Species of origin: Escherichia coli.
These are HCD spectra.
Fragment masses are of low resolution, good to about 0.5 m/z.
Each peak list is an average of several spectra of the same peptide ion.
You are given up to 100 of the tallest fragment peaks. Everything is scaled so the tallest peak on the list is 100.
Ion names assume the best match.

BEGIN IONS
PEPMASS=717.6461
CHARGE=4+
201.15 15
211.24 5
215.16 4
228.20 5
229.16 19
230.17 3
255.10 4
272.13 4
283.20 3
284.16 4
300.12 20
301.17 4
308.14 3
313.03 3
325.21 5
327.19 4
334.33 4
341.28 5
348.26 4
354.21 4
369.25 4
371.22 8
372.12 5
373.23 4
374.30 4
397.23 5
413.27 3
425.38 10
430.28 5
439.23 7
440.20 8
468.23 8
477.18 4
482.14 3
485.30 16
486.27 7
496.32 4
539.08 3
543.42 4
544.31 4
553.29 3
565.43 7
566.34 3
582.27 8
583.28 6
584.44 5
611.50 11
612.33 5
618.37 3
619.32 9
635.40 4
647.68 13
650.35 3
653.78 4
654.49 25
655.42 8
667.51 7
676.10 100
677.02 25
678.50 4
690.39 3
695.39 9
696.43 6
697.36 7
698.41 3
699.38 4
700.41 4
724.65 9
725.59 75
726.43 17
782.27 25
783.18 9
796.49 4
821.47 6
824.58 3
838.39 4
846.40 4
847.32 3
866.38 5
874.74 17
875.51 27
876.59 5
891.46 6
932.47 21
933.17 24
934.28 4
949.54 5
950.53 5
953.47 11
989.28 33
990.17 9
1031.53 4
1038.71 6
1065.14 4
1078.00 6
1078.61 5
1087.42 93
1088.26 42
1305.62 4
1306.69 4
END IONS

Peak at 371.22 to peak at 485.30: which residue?
The residue mass of asparagine (N) is 114.04, which matches the gap of 114.08.

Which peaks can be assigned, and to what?
654.49 [y(6)], 953.47 [y(9)], 647.68 [y(12) 2+], 676.10 [y(13) 2+], 725.59 [y(14) 2+], 782.27 [y(15) 2+], 932.47 [y(18) 2+], 989.28 [y(19) 2+], 1038.71 [y(20) 2+], 1087.42 [y(21) 2+], 229.16 [b(2)], 300.12 [b(3)], 371.22 [b(4)], 485.30 [b(5)], 582.27 [b(6)], 695.39 [b(7)], 891.46 [b(9)], 1305.62 [b(13)], 201.15 [a(2)], 655.42 [y(6) M+1], 1306.69 [b(13) M+1]

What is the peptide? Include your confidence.
DLAANPIPVLDGELVGALRPSDAPLTPR, confident

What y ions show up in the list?
y6, y9, y12, y13, y14, y15, y18, y19, y20 and y21.

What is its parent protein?
FMN-dependent NADH:quinone oxidoreductase (azoR, P41407), residues 42 to 69.